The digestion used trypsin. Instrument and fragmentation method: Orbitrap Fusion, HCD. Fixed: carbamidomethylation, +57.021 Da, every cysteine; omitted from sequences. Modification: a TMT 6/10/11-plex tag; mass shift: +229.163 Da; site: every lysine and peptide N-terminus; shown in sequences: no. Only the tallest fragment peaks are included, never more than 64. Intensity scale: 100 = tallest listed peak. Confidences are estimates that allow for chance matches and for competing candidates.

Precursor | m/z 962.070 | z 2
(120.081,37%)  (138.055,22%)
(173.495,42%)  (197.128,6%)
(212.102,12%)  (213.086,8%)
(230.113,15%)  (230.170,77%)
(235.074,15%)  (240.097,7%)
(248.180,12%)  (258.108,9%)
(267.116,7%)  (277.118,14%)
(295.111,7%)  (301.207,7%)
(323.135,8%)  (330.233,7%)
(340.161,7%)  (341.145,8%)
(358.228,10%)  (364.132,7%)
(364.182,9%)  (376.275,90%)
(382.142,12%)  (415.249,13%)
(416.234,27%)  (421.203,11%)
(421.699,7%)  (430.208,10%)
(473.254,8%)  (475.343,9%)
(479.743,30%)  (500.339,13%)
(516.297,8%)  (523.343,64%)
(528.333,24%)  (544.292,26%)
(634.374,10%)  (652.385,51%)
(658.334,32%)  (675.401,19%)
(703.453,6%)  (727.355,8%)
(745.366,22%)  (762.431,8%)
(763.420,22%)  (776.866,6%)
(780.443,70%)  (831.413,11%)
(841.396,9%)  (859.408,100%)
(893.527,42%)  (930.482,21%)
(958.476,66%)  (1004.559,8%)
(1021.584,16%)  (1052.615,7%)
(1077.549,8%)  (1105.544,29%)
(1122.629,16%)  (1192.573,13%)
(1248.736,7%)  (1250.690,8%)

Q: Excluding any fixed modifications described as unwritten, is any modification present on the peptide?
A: Negative.

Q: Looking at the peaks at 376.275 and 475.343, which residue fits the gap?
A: A residue mass of 99.068, that of valine (V), matches the observed gap of 99.068.

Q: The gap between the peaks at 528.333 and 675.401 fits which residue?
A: A difference of 147.068 is observed; it matches phenylalanine (F), residue mass 147.068.

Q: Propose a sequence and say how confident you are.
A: QGIFPVSYVEVVK
ID confidence: 99%

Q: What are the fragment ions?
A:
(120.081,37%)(F immonium)  (138.055,22%)(?)
(173.495,42%)(?)  (197.128,6%)(?)
(212.102,12%)(?)  (213.086,8%)(?)
(230.113,15%)(?)  (230.170,77%)(cleaved tag)
(235.074,15%)(?)  (240.097,7%)(?)
(248.180,12%)(?)  (258.108,9%)(?)
(267.116,7%)(?)  (277.118,14%)(?)
(295.111,7%)(?)  (301.207,7%)(?)
(323.135,8%)(?)  (330.233,7%)(a1)
(340.161,7%)(?)  (341.145,8%)(?)
(358.228,10%)(b1)  (364.132,7%)(?)
(364.182,9%)(?)  (376.275,90%)(y1)
(382.142,12%)(?)  (415.249,13%)(b2)
(416.234,27%)(?)  (421.203,11%)(?)
(421.699,7%)(?)  (430.208,10%)(?)
(473.254,8%)(?)  (475.343,9%)(y2)
(479.743,30%)(?)  (500.339,13%)(a3)
(516.297,8%)(?)  (523.343,64%)(?)
(528.333,24%)(b3)  (544.292,26%)(?)
(634.374,10%)(?)  (652.385,51%)(?)
(658.334,32%)(?)  (675.401,19%)(b4)
(703.453,6%)(y4)  (727.355,8%)(?)
(745.366,22%)(?)  (762.431,8%)(?)
(763.420,22%)(?)  (776.866,6%)(?)
(780.443,70%)(?)  (831.413,11%)(?)
(841.396,9%)(?)  (859.408,100%)(?)
(893.527,42%)(?)  (930.482,21%)(?)
(958.476,66%)(?)  (1004.559,8%)(?)
(1021.584,16%)(?)  (1052.615,7%)(y7)
(1077.549,8%)(?)  (1105.544,29%)(?)
(1122.629,16%)(?)  (1192.573,13%)(?)
(1248.736,7%)(y9)  (1250.690,8%)(?)

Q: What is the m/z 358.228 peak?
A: The peak at m/z 358.228 is b1: the first residue (Q), charge 1+.

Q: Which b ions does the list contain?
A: b1, b2, b3 and b4.

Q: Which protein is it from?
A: Sorbin and SH3 domain containing 2 (A0A8D1EKN5), residues 1380 to 1392; the same sequence is also encoded elsewhere (other genes: 27).

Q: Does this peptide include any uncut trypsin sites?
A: No missed cleavages.